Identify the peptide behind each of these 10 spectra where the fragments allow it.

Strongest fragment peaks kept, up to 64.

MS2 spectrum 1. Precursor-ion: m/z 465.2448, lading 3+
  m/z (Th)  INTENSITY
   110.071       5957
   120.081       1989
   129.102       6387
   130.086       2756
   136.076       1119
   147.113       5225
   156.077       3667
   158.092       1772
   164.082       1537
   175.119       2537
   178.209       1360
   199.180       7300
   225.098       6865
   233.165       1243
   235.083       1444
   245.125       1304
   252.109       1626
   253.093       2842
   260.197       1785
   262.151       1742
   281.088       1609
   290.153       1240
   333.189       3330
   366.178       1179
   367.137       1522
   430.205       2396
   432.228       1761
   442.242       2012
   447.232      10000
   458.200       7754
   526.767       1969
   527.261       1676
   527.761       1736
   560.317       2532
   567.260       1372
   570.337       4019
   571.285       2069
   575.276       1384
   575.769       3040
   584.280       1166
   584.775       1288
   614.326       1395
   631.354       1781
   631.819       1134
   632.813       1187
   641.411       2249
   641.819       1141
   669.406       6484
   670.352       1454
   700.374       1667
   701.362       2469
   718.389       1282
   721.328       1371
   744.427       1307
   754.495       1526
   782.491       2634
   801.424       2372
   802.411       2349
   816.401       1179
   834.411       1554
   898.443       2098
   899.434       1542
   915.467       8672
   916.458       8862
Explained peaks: -
Match: no peptide assigned

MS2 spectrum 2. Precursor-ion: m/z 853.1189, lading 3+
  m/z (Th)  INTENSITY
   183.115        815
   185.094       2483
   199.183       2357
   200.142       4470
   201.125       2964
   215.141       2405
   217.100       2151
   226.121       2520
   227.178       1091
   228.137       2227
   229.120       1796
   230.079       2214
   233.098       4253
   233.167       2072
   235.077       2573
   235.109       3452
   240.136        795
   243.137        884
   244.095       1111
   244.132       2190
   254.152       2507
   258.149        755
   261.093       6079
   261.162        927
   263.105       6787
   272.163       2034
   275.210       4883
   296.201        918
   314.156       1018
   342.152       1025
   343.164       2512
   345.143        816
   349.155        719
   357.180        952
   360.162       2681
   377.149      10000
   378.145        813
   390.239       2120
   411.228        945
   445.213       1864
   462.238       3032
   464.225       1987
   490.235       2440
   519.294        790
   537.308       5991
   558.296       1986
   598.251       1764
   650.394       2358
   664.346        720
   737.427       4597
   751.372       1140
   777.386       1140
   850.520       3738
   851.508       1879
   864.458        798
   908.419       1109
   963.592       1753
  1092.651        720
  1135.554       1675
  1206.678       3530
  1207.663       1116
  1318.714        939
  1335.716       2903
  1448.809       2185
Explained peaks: int. IS-H2O at 183.115 | int. LL-CO at 199.183 | int. NL-CO at 200.142 | int. IS at 201.125 | int. LT at 215.141 | int. LL at 227.178 | int. NL at 228.137 | int. DN at 230.079 | int. IF-CO at 233.167 | int. SM(+15.99) at 235.077 | a2 at 235.109 | int. GIS-H2O at 240.136 | int. IE at 243.137 | int. EN at 244.095 | int. DK at 244.132 | int. LTG-H2O at 254.152 | int. GIS at 258.149 | int. IF at 261.162 | b2 at 263.105 | int. LTG at 272.163 | y2 at 275.210 | int. DNL at 343.164 | a3 at 349.155 | int. IEN at 357.180 | b3 at 377.149 | y3 at 390.239 | a4 at 462.238 | b4 at 490.235 | y4-H2O at 519.294 | y4 at 537.308 | y5 at 650.394 | y6 at 737.427 | y7 at 850.520 | y8 at 963.592 | y9 at 1092.651 | y10 at 1206.678 | y10 M+1 at 1207.663 | y11-NH3 at 1318.714 | y11 at 1335.716 | y12 at 1448.809
Match: FDNLLTGISM(+15.99)IENEILSIFDKK as its M+1 isotope
Estimated confidence: 98%

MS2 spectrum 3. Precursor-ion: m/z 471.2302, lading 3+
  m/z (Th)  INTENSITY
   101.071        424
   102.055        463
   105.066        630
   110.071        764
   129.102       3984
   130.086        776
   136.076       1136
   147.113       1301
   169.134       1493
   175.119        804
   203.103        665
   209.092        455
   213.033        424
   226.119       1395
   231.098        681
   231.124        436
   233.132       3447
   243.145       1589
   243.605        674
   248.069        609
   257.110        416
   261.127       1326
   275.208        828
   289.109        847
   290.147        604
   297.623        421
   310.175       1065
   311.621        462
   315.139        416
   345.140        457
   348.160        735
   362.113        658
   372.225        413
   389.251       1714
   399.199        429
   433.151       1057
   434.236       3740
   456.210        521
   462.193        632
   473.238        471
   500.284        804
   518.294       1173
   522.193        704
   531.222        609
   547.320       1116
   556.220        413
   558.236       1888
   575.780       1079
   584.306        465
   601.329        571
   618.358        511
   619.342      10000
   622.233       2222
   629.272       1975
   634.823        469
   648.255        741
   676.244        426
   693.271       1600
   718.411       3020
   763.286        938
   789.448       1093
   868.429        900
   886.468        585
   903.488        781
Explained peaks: Imm-E at 102.055 | y1-H2O at 129.102 | y1-NH3 at 130.086 | y1 at 147.113 | int. TE-CO at 203.103 | int. TE at 231.098 | a2 at 233.132 | int. NK at 243.145 | int. SC(+57.02) at 248.069 | b2 at 261.127 | y2 at 275.208 | y5 2+ at 310.175 | int. TEN at 345.140 | b3 at 348.160 | int. SC(+57.02)N at 362.113 | y3-NH3 at 372.225 | y3 at 389.251 | int. SC(+57.02)NA at 433.151 | int. TENK at 473.238 | y4-H2O at 500.284 | y4 at 518.294 | b5-CH4SO at 558.236 | y10 2+ at 575.780 | y5-H2O at 601.329 | y5 at 619.342 | b5 at 622.233 | b6-CH4SO at 629.272 | b6-NH3 at 676.244 | b6 at 693.271 | y6 at 718.411 | y7 at 789.448 | y8-NH3 at 886.468 | y8 at 903.488
Match: M(+15.99)ISC(+57.02)NAVTENKK as its M+1 isotope
Estimated confidence: 99%

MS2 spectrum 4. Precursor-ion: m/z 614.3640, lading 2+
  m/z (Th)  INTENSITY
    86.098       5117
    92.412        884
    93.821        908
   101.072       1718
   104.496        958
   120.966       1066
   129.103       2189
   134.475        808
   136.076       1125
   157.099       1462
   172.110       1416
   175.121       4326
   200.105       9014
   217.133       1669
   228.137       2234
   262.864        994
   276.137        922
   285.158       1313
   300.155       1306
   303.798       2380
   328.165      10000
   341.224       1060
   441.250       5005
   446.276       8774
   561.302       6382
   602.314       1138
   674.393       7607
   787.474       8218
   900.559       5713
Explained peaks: Imm-L/I at 86.098 | y1 at 175.121 | a3 at 300.155 | y4 at 446.276 | y5 at 561.302 | y6 at 674.393 | y7 at 787.474 | y8 at 900.559
Match: (+42.01)-GVQ(+0.98)LLLDAVTR
Estimated confidence: 85%
Not ruled out: anything else (prob. 15%)

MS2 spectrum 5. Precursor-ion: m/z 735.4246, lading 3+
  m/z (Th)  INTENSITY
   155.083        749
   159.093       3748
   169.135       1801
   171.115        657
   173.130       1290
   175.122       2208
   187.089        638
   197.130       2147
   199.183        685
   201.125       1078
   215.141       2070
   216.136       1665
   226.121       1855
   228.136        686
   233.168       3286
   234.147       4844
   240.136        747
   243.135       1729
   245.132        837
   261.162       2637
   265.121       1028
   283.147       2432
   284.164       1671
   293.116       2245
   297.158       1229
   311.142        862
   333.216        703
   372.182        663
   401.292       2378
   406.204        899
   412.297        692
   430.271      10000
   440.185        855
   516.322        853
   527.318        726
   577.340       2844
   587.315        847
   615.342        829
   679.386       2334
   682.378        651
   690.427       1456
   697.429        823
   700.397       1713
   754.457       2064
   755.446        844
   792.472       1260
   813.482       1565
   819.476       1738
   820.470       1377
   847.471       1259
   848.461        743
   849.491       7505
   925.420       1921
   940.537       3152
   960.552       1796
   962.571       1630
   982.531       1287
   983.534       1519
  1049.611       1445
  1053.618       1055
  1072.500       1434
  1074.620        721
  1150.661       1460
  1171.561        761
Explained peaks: -
Match: no peptide assigned

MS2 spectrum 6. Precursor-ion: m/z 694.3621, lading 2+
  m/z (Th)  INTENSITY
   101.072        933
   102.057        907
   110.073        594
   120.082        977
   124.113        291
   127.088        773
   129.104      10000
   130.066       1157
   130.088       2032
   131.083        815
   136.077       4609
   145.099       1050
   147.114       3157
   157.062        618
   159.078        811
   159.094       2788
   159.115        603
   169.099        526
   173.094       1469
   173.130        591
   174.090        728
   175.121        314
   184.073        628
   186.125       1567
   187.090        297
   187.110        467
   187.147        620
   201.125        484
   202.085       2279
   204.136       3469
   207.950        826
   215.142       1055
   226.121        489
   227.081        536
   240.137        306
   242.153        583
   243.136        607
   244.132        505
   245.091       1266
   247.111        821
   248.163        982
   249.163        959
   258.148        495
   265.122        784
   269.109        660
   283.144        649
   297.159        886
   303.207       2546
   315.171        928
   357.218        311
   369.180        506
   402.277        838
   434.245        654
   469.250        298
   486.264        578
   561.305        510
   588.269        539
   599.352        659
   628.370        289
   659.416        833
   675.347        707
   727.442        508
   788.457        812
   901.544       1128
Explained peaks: Imm-F at 120.082 | y1-H2O at 129.104 | y1-NH3 at 130.088 | y1 at 147.114 | y2-NH3 at 201.125 | b2-H2O at 226.121 | b2 at 244.132 | b3-H2O at 297.159 | b3 at 315.171 | b9-H3PO4 2+ at 486.264 | b5 at 561.305 | b6 at 675.347
Match: KN(+0.98)AVFNVS(+79.97)KTAK
Estimated confidence: 75%
Not ruled out: KN(+0.98)AVFNVSKT(+79.97)AK (prob. 25%)
The site of the modification is ambiguous.

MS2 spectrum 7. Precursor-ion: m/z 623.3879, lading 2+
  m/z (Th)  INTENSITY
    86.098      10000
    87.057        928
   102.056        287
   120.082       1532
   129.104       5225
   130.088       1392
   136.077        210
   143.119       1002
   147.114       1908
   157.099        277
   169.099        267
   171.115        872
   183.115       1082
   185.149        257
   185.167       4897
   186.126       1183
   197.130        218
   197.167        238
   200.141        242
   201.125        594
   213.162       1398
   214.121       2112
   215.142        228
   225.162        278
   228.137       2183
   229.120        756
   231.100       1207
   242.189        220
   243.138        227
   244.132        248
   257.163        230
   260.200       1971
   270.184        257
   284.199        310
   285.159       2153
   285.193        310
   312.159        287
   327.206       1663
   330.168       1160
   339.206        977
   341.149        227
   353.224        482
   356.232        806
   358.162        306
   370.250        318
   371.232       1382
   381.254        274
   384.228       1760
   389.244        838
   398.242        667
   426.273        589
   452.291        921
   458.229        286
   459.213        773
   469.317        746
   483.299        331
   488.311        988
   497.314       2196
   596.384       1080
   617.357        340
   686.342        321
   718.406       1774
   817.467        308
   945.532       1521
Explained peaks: -
Match: no reliable match

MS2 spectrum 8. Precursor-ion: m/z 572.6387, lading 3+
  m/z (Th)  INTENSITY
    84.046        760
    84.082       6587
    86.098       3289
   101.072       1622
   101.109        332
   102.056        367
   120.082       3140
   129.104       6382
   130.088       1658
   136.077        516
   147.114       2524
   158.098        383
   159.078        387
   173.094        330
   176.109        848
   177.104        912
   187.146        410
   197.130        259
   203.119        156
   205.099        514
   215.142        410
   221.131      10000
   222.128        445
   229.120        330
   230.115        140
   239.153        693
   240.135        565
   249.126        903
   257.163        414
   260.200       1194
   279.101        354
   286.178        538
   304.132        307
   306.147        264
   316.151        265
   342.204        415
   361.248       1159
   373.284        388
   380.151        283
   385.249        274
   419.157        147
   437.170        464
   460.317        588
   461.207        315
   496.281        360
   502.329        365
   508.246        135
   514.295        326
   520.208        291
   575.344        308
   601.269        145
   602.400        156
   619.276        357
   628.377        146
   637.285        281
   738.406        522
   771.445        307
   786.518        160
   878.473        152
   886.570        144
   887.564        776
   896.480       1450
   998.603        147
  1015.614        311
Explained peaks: -
Match: no confident match

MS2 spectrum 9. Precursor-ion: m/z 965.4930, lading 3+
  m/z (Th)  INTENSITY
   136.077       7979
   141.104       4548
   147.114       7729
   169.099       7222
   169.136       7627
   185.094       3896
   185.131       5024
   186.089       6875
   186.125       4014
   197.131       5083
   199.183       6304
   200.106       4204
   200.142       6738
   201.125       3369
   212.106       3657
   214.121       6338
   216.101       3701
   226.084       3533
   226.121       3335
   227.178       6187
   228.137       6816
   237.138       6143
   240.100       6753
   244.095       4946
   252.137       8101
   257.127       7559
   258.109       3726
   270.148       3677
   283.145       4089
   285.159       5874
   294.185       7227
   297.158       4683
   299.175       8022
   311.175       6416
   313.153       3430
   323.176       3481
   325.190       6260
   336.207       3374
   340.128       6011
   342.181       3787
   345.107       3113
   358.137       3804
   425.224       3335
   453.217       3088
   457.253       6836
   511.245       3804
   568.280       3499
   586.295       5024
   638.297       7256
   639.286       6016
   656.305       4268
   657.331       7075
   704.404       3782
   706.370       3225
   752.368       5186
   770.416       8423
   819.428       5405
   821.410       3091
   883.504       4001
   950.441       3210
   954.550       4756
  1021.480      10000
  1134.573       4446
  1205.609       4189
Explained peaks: -
Match: unassigned

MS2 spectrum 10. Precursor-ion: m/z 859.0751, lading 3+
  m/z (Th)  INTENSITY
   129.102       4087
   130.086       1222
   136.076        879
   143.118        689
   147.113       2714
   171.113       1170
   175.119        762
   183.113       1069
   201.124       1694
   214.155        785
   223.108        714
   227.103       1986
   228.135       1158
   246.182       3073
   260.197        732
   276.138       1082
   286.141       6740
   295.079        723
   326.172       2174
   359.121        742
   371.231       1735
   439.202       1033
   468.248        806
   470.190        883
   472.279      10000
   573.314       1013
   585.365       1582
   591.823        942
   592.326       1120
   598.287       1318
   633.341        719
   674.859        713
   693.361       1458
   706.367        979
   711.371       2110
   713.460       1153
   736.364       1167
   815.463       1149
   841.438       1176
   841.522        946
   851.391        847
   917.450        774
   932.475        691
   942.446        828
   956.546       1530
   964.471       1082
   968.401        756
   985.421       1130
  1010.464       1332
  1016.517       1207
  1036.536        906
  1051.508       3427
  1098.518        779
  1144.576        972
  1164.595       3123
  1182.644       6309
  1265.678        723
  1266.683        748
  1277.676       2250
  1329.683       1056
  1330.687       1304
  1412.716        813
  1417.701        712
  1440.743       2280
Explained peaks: y1-H2O at 129.102 | y1-NH3 at 130.086 | a2 at 143.118 | y1 at 147.113 | b2 at 171.113 | int. PE at 227.103 | y4-NH3 2+ at 228.135 | y2 at 246.182 | b3 at 286.141 | int. M(+15.99)M(+15.99) at 295.079 | int. PEV at 326.172 | int. NDE at 359.121 | int. PEDQ at 470.190 | y4 at 472.279 | y5 at 585.365 | y10 2+ at 591.823 | y10 2+ M+1 at 592.326 | int. PEDQK at 598.287 | int. PEDQKL at 711.371 | y6 at 713.460 | y7 at 841.522 | y8 at 956.546 | b9-NH3 at 968.401 | b9 at 985.421 | b10 at 1098.518 | y10 at 1182.644 | y11-CH4SO at 1265.678 | y11-CH4SO M+1 at 1266.683 | y11 at 1329.683 | y11 M+1 at 1330.687 | y12-CH4SO at 1412.716
Match: LGDLNNDENLM(+15.99)M(+15.99)PEDQKLPEVK as its M+1 isotope
Estimated confidence: 99%

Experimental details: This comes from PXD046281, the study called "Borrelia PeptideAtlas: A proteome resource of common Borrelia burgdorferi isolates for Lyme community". Organism of origin: Borreliella burgdorferi. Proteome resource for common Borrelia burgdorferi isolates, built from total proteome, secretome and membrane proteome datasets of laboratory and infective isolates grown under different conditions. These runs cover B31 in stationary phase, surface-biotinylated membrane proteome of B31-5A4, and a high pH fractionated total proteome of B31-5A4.